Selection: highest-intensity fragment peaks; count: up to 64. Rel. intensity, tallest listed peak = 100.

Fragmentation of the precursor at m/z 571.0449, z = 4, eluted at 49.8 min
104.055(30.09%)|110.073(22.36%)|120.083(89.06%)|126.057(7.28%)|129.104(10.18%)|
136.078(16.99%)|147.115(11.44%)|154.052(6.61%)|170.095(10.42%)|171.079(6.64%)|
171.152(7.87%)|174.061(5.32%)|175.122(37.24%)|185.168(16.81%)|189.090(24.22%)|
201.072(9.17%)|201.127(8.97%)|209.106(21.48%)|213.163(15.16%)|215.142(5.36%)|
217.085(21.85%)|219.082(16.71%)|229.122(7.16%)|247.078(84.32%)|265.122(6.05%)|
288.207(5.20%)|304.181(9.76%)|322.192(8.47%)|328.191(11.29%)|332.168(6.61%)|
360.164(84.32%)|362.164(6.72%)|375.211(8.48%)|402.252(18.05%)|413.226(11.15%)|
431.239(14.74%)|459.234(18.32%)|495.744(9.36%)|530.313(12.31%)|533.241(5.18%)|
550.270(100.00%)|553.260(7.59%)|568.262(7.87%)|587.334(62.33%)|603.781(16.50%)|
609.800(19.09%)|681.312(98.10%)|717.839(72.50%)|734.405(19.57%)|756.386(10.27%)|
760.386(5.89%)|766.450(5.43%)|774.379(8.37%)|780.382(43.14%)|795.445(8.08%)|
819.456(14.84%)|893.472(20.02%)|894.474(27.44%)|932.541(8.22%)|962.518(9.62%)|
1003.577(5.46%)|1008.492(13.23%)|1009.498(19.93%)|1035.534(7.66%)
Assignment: SELTEHAETHAIDIFGQNLR, probability 99%
Molecular formula: C98H153N29O34 | Monoisotopic mass: 2280.1135 Da | Error: +16.2 ppm | Share of listed intensity explained: 33% | Bonds covered: 11 of 19 | From protein: RNA helicase transcriptional accessory protein (tex, A0A1D2LP95) | Precursor neutral mass: 2280.150 Da
Peaks accounted for: {"immonium F": 120.083, "b13²⁺": 717.839, "y5": 587.334, "y1": 175.122, "a2": 189.090, "immonium H": 110.073, "b2": 217.085, "y6": 734.405, "y3": 402.252, "b11²⁺": 603.781, "y4": 530.313, "y8": 962.518, "int. HAI": 322.192, "b14²⁺": 774.379, "b10²⁺": 568.262, "y2": 288.207}
Apparently also in the isolation window: MDLVMPYDR, charge 2, m/z 570.28; its peaks: b2 247.078, b3 360.164, b4 459.234, y4 550.270, y5 681.312, y6 780.382, y7 893.472, y8 1008.492

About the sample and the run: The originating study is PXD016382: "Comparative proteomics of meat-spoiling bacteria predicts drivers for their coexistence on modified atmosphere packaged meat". The sample: material: bacterial cells; medium: meat simulation medium; time: exponential growth phase. Enzyme: trypsin. Instrument and fragmentation method: Q Exactive HF-X, HCD.